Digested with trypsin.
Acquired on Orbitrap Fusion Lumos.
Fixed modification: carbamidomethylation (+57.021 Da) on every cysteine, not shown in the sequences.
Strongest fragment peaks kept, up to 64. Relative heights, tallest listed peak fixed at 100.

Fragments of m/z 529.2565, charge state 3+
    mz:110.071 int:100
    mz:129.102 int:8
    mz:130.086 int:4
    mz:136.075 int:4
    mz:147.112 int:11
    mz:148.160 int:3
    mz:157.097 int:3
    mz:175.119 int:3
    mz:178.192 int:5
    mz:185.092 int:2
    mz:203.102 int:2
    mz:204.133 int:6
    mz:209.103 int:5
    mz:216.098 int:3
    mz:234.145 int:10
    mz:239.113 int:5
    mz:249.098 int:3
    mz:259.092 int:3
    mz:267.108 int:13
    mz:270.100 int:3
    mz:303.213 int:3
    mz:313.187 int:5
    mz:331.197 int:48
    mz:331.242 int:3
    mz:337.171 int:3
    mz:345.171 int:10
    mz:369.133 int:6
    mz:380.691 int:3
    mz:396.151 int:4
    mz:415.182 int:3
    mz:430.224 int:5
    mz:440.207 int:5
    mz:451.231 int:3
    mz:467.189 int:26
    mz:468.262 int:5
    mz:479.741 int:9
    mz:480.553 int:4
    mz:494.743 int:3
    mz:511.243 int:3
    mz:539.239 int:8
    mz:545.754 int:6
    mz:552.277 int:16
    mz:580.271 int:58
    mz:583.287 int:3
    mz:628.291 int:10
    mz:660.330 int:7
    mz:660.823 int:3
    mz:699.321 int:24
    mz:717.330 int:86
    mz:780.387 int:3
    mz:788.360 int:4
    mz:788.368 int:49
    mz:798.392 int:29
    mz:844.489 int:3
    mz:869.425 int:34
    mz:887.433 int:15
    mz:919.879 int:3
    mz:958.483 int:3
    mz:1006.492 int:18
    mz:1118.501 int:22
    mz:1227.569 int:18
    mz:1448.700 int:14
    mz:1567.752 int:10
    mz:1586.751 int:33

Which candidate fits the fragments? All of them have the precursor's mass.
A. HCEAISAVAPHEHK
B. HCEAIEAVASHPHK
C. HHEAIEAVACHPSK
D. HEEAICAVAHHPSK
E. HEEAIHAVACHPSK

Select E (HEEAIHAVACHPSK). Matches among the b and y ions: 2 for A, 2 for B, 15 for C, 13 for D and 21 for E.

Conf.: 99%
Peak assignments: 110.071 (H immonium); 129.102 (y1-H2O); 130.086 (y1-NH3); 147.112 (y1); 157.097 (y3-H2O^2); 185.092 (int PS); 209.103 (int HA); 234.145 (y2); 239.113 (a2); 249.098 (b2-H2O); 259.092 (int EE); 267.108 (b2); 313.187 (y3-H2O); 331.197 (y3); 369.133 (int ACH); 396.151 (b3); 451.231 (y4-NH3); 467.189 (b4); 468.262 (y4); 479.741 (b9^2); 494.743 (y9-H2O^2); 552.277 (a5); 580.271 (b5); 628.291 (y5); 660.330 (y12^2); 699.321 (y6); 717.330 (b6); 780.387 (y7-H2O); 788.368 (b7); 798.392 (y7); 869.425 (y8); 887.433 (b8); 958.483 (b9); 1006.492 (y9); 1118.501 (b10); 1448.700 (y13)